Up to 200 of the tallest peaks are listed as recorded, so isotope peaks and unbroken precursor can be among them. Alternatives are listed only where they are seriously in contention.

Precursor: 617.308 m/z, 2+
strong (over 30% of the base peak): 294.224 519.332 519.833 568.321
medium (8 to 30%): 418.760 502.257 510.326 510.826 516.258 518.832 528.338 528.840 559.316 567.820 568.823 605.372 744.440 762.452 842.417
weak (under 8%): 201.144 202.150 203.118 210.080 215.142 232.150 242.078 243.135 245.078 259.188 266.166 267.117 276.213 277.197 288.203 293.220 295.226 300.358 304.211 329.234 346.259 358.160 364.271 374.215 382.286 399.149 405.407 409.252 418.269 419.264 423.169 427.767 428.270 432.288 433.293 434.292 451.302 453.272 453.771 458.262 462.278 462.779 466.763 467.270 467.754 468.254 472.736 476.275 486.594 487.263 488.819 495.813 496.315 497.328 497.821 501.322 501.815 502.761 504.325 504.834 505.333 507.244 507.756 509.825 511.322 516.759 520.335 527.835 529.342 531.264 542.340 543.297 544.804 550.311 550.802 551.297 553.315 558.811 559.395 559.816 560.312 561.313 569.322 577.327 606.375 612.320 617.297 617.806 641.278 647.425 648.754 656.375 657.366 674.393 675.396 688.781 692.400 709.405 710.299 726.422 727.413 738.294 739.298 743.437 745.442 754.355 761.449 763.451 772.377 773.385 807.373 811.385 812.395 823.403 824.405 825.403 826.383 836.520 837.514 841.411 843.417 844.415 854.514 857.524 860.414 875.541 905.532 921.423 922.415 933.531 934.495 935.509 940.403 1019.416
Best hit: K(+4.03)S(+79.97)R(+6.02)S(+79.97)PVDLR(+6.02)
Chance of being right: 0.99
Formula: C32[13C]12H78[2H]4N16O20P2 | Theoretical neutral mass: 1232.6020 Da | Bonds covered: 5 of 8 | Source protein: Serine/threonine-protein kinase PRP4 homolog (PRP4K, Q13523) | Protein positions: 291-299 | Protein's organism: Homo sapiens | Neutral mass: 1232.601 Da | Residues the ladder does not order: K1-S2, P5-V6, L8-R9
Peak identities: [(202.15, "b2-H3PO4"), (276.21, "y2-H2O"), (277.20, "y2-NH3"), (294.22, "y2"), (295.23, "y2 13C"), (364.27, "b3-H3PO4"), (409.25, "y3"), (418.76, "y7-H3PO4(2+)"), (419.26, "y7-H3PO4(2+) 13C"), (467.75, "y7(2+)"), (468.25, "y7(2+) 13C"), (502.26, "y8-H3PO4(2+)"), (502.76, "y8-H3PO4(2+) 13C"), (531.26, "b4-H3PO4"), (568.32, "prec-H3PO4(2+)"), (568.82, "prec-H3PO4(2+) 13C"), (569.32, "prec-H3PO4(2+) 13C2"), (605.37, "y5"), (606.38, "y5 13C"), (674.39, "y6-H3PO4"), (675.40, "y6-H3PO4 13C"), (754.36, "y6-H2O"), (772.38, "y6"), (773.39, "y6 13C"), (807.37, "b6-H2O"), (836.52, "y7-H3PO4"), (842.42, "b7-H3PO4"), (843.42, "b7-H3PO4 13C"), (844.42, "b7-H3PO4 13C2"), (934.50, "y7"), (940.40, "b7")]

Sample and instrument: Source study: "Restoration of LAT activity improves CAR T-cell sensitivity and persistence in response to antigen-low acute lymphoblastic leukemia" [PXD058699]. The material is from Homo sapiens. Sample conditions: strain: Jurkat (CD22BBz CAR clone) co-incubated with NALM6; material: cells; time: 15 min co-incubation; extract: phosphopeptides (TiO2 and Fe-NTA enrichment); fraction: high pH fraction 11. Digestion protease: trypsin. Mass spectrometer: Q Exactive HF-X. Fragmentation method: HCD.